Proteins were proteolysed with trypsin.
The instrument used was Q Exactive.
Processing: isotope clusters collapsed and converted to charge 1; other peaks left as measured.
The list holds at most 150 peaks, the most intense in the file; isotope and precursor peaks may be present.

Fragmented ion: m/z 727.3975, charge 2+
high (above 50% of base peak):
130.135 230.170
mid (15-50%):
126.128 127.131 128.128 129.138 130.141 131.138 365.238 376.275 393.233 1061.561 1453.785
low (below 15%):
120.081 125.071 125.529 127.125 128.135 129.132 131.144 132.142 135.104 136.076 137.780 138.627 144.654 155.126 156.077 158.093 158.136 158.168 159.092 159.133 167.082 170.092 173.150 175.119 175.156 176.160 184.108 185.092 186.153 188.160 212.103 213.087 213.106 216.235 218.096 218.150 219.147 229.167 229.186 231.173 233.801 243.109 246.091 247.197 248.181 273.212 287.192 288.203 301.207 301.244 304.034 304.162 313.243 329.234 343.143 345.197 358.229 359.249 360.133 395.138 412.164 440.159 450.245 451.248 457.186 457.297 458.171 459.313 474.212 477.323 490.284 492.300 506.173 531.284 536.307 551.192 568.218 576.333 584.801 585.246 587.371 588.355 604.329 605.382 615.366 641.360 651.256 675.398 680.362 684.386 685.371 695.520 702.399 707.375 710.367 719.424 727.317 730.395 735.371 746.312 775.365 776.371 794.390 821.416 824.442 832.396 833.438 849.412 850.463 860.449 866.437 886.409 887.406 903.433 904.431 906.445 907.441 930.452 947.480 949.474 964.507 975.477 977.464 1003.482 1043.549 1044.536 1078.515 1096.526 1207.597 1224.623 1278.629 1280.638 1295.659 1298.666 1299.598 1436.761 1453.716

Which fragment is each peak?
376.275 y1, 477.323 y2, 605.382 y3, 719.424 y4, 850.463 y5, 964.507 y6, 1061.561 y7, 531.284 y7^2, 393.233 b1, 490.284 b2, 604.329 b3, 735.371 b4, 849.412 b5, 977.464 b6, 1078.515 b7, 359.249 y1-NH3, 459.313 y2-H2O, 587.371 y3-H2O, 588.355 y3-NH3, 702.399 y4-NH3, 833.438 y5-NH3, 947.480 y6-NH3, 1043.549 y7-H2O, 1044.536 y7-NH3, 365.238 a1, 576.333 a3, 707.375 a4, 821.416 a5, 949.474 a6, 1453.785 parent, 184.108 int(PN-CO), 212.103 int(PN), 218.096 int(NM-CO), 243.109 int(NQ), 246.091 int(NM), 343.143 int(PNM), 360.133 int(NMN), 457.186 int(PNMN), 585.246 int(PNMNQ), 136.076 Y immonium, 230.170 whole tag, 126.128 reporter ion, 127.125 reporter ion, 127.131 reporter ion, 128.128 reporter ion, 128.135 reporter ion, 129.132 reporter ion, 129.138 reporter ion, 130.135 reporter ion, 130.141 reporter ion, 131.138 reporter ion, 131.144 reporter ion, 132.142 reporter ion isotope, 213.106 int(PN) isotope, 231.173 whole tag isotope

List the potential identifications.
(tmt)-YPNMNQTK(tmt), 99%

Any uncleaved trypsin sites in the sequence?
No, none.

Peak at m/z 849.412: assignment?
m/z 849.412 represents b5, namely the first 5 residues (YPNMN), charge 1+.

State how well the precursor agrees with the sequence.
Since the calculated m/z is 727.3973, the error works out to +0.3 ppm.

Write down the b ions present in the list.
b1, b2, b3, b4, b5, b6 and b7.